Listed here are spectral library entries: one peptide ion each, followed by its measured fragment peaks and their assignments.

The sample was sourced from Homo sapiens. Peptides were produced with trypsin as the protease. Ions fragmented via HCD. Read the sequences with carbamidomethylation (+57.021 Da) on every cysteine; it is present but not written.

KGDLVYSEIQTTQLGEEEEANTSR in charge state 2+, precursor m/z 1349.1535
• 175.121 → 7 (y1),
• 255.148 → 4,
• 262.154 → 9 (y2),
• 283.143 → 7 (b3-H2O),
• 286.142 → 9 (int(GDL)),
• 301.153 → 21 (b3),
• 363.202 → 15 (y3),
• 385.213 → 6 (int(GDLV)),
• 386.246 → 7 (a4),
• 396.227 → 4 (b4-H2O),
• 414.238 → 15 (b4),
• 477.246 → 16 (y4),
• 485.313 → 24 (a5),
• 495.297 → 5 (b5-H2O),
• 513.308 → 51 (b5),
• 548.283 → 33 (y5),
• 648.377 → 12 (a6),
• 658.366 → 5 (b6-H2O),
• 676.373 → 38 (b6),
• 677.320 → 19,
• 763.406 → 15 (b7),
• 806.372 → 20 (y7),
• 874.439 → 7 (b8-H2O),
• 892.450 → 35 (b8),
• 935.414 → 25 (y8),
• 977.543 → 8 (a9),
• 1005.534 → 52 (b9),
• 1064.456 → 9 (y9),
• 1121.482 → 73 (y10),
• 1133.595 → 33 (b10),
• 1216.622 → 5 (b11-H2O),
• 1234.581 → 43,
• 1285.132 → 6,
• 1285.611 → 5,
• 1317.686 → 5 (b12-H2O),
• 1318.655 → 6 (b12-NH3),
• 1327.145 → 7,
• 1331.158 → 4,
• 1331.644 → 11,
• 1335.688 → 15 (b12),
• 1340.134 → 47,
• 1340.634 → 100 (precursor-NH3^2),
• 1345.600 → 9 (y12-NH3),
• 1351.106 → 10,
• 1362.627 → 24 (y12),
• 1463.692 → 47,
• 1559.815 → 4 (b14-NH3),
• 1564.724 → 46 (y14),
• 1576.841 → 28 (b14),
• 1633.877 → 4,
• 1674.754 → 5,
• 1675.758 → 15 (y15-NH3),
• 1692.786 → 42 (y15),
• 1762.909 → 8 (b16),
• 1805.867 → 29 (y16),
• 1891.921 → 6,
• 1934.928 → 13 (y17),
• 2021.047 → 5,
• 2021.957 → 32 (y18),
• 2023.917 → 11,
• 2185.015 → 28 (y19),
• 2284.111 → 6,
• 2285.067 → 6,
• 2397.195 → 5
Confidence: 0.99